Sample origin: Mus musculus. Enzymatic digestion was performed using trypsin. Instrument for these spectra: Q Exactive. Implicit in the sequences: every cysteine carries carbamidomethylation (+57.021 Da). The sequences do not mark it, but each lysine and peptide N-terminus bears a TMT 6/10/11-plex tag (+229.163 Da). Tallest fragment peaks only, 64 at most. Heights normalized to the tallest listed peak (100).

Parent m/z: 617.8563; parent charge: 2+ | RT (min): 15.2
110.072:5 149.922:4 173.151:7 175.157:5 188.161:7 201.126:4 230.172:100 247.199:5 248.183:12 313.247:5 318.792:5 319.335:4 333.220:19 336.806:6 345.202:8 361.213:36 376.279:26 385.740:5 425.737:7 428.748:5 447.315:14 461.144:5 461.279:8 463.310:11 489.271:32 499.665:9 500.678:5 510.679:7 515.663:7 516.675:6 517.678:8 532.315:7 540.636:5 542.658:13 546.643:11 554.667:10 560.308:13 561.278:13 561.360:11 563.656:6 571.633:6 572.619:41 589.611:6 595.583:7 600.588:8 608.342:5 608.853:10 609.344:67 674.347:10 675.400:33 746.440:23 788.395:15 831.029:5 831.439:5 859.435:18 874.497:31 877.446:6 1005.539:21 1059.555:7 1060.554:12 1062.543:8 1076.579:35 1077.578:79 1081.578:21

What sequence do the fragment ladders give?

The precursor m/z of 617.8563 at charge 2+ translates to a neutral mass of 1233.698 Da.

y ladder, read from the C-terminal end, beginning with water plus a proton (19.018):
y1 376.279: +357.261 = K(+229.16)
y2 447.315: +71.036 = A
y3 561.360: +114.045 = N
y4 675.400: +114.040 = N
y5 746.440: +71.040 = A
y6 874.497: +128.057 = Q
From the last y ion to the whole peptide (MH+): 360.21 = M with the terminal +229.16

Reading from the N-terminal end, the b series starts at a proton (1.007):
b1 361.213: +360.206 = M with the terminal +229.16
b2 489.271: +128.058 = Q
b3 560.308: +71.037 = A
b4 674.347: +114.039 = N
b5 788.395: +114.048 = N
b6 859.435: +71.040 = A
From the last b ion to the whole peptide (MH+, less water): 357.26 = K(+229.16)

Spectrum assigned to MQANNAK (calc. 1233.691 Da).

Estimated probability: 99%
Identified fragments:
  376.279 y(1)
  447.315 y(2)
  561.360 y(3)
  675.400 y(4)
  746.440 y(5)
  874.497 y(6)
  361.213 b(1)
  489.271 b(2)
  560.308 b(3)
  674.347 b(4)
  788.395 b(5)
  859.435 b(6)
  333.220 a(1)
  461.279 a(2)
  532.315 a(3)
  831.439 a(6)
  608.853 precursor-18(2+)
  609.344 precursor-17(2+)
  230.172 whole tag